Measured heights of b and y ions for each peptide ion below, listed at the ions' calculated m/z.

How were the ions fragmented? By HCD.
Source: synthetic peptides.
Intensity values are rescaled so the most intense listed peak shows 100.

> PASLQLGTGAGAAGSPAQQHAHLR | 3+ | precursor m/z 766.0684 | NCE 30
169.10	36 = b2
175.12	23 = y1
256.13	55 = b3
288.20	12 = y2
317.18	7 = y5++
369.21	17 = b4
425.26	24 = y3
480.76	4 = y8++
496.30	22 = y4
497.27	39 = b5
529.29	61 = y9++
572.80	9 = y10++
601.31	18 = y11++
610.36	26 = b6
633.36	21 = y5
636.83	21 = y12++
667.38	3 = b7
672.35	10 = y13++
700.86	35 = y14++
736.38	14 = y15++
761.42	18 = y6
764.89	40 = y16++
768.43	5 = b8
815.41	26 = y17++
843.92	100 = y18++
889.48	10 = y7
896.48	6 = b10
900.47	61 = y19++
900.95	52 = b20++
953.51	8 = b11
960.51	10 = y8
964.50	25 = y20++
1021.04	9 = y21++
1057.56	68 = y9
1064.55	23 = y22++
1100.07	7 = y23++
1144.60	12 = y10
1201.62	29 = y11
1239.63	5 = b15
1272.66	14 = y12
1400.71	8 = y14

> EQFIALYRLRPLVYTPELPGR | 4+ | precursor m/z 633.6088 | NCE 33
165.10	3 = y3++
175.12	6 = y1
232.14	1 = y2
258.11	5 = b2
329.19	23 = y3
334.69	20 = y6++
385.21	2 = y7++
442.28	17 = y4
571.32	9 = y5
610.68	3 = y15+++
648.38	10 = y16+++
668.37	30 = y6
672.06	64 = y17+++
709.75	39 = y18+++
755.94	1 = y13++
758.78	100 = y19+++
769.42	4 = y7
800.47	2 = b13++
801.46	5 = y20+++
882.00	4 = b14++
915.52	4 = y15++
932.53	5 = b15++
1007.58	1 = y17++
1031.55	1 = y9
1045.58	3 = b17++
1241.69	1 = y11

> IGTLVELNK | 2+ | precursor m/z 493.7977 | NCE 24
147.11	16 = y1
171.11	38 = b2
261.16	12 = y2
272.16	29 = b3
358.22	6 = y6++
374.24	13 = y3
385.24	7 = b4
408.74	16 = y7++
503.28	44 = y4
602.35	93 = y5
613.36	8 = b6
715.43	46 = y6
816.48	46 = y7
873.50	100 = y8

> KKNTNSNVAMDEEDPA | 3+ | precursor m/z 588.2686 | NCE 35
129.10	13 = b2++
186.12	1 = b3++
187.11	100 = y2
257.20	1 = b2
302.13	6 = y3
371.24	1 = b3
394.21	1 = b7++
443.74	3 = b8++
472.29	1 = b4
479.26	6 = b9++
544.78	3 = b10++
586.33	2 = b5
602.29	11 = b11++
666.81	5 = b12++
731.34	2 = b13++
787.41	3 = b7
788.85	6 = b14++
886.47	6 = b8
957.51	6 = b9
1088.55	3 = b10
1203.58	1 = b11

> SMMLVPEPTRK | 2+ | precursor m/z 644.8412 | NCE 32
147.11	2 = y1
219.08	21 = b2
303.21	2 = y2
350.12	42 = b3
364.21	6 = y6++
413.74	1 = y7++
463.20	19 = b4
501.31	11 = y4
535.80	1 = y9++
562.27	3 = b5
601.33	1 = y10++
630.36	2 = y5
727.41	100 = y6
826.48	16 = y7
939.56	8 = y8
1070.60	4 = y9

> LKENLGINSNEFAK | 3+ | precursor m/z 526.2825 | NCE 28
147.11	12 = y1
183.11	1 = y3++
218.15	9 = y2
242.19	8 = b2
243.14	1 = b4++
299.68	2 = b5++
304.66	1 = y5++
328.19	9 = b6++
348.17	3 = y6++
365.22	12 = y3
384.73	3 = b7++
405.19	12 = y7++
441.76	3 = b8++
461.74	4 = y8++
485.27	13 = b4
490.25	1 = y9++
494.26	11 = y4
542.29	16 = b10++
546.79	1 = y10++
598.36	9 = b5
606.81	1 = b11++
608.30	23 = y5
655.38	91 = b6
668.33	1 = y12++
680.35	1 = b12++
695.34	52 = y6
715.87	1 = b13++
732.38	8 = y13++
768.46	21 = b7
809.38	100 = y7
882.50	3 = b8
922.46	7 = y8
969.54	1 = b9
979.48	6 = y9
1092.57	1 = y10
1212.62	1 = b11

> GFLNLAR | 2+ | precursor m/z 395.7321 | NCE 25
175.12	7 = y1
205.10	27 = b2
237.15	1 = y4++
246.16	11 = y2
293.69	8 = y5++
318.18	4 = b3
359.24	18 = y3
367.22	2 = y6++
432.22	1 = b4
473.28	79 = y4
545.31	1 = b5
586.37	100 = y5

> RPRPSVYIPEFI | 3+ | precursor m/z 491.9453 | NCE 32
132.10	16 = y1
254.16	1 = b2
279.17	11 = y2
297.68	1 = b5++
347.21	1 = b6++
410.26	1 = b3
428.74	16 = b7++
485.29	34 = b8++
505.27	1 = y4
533.81	8 = b9++
598.33	100 = b10++
671.87	9 = b11++
693.42	1 = b6
856.48	3 = b7
969.56	4 = b8
1195.66	2 = b10

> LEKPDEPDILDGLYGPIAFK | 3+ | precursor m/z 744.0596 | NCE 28
147.11	10 = y1
243.13	2 = b2
288.18	2 = y5++
294.18	12 = y2
365.22	15 = y3
371.23	3 = b3
398.22	6 = y7++
454.77	2 = y8++
483.28	1 = y9++
519.26	12 = b9++
575.36	16 = y5
575.80	5 = b10++
583.31	3 = b5
632.38	70 = y6
661.83	20 = b12++
712.35	5 = b6
718.37	5 = b13++
795.44	100 = y7
828.41	1 = b15++
908.52	8 = y8
924.43	5 = b8
965.55	23 = y9
994.52	3 = y18++
1037.52	25 = b9
1080.57	23 = y10
1150.60	4 = b10
1193.66	3 = y11
1265.63	4 = b11
1322.65	17 = b12
1435.73	5 = b13

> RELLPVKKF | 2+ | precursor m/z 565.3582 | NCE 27
166.09	12 = y1
294.18	48 = y2
305.19	2 = b5++
422.28	10 = y3
482.82	100 = b8++
512.32	15 = b4
618.40	7 = y5
708.44	50 = b6
836.54	98 = b7

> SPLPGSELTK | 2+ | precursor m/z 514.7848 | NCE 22
147.11	3 = y1
185.09	22 = b2
248.16	1 = y2
298.18	59 = b3
361.24	1 = y3
366.20	11 = y7++
395.23	3 = b4
422.74	37 = y8++
452.25	1 = b5
471.27	10 = y9++
577.32	1 = y5
634.34	5 = y6
668.33	1 = b7
731.39	100 = y7
781.41	1 = b8
844.48	11 = y8
882.46	1 = b9

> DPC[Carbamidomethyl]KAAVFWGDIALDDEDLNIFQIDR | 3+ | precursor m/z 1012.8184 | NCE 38
175.12	100 = y1
213.09	9 = b2
290.15	34 = y2
373.12	30 = b3
403.23	33 = y3
501.21	18 = b4
531.29	45 = y4
538.26	9 = b9++
566.77	9 = b10++
572.25	24 = b5
624.28	20 = b11++
643.29	39 = b6
678.36	99 = y5
742.36	57 = b7
791.44	38 = y6
889.42	43 = b8
905.48	55 = y7
1018.57	58 = y8
1075.50	9 = b9
1132.52	12 = b10
1133.59	34 = y9
1247.55	25 = b11
1262.64	31 = y10
1360.64	8 = b12
1377.66	30 = y11
1431.67	4 = b25++
1431.67	4 = b13
1492.69	46 = y12
1605.78	23 = y13
1676.81	19 = y14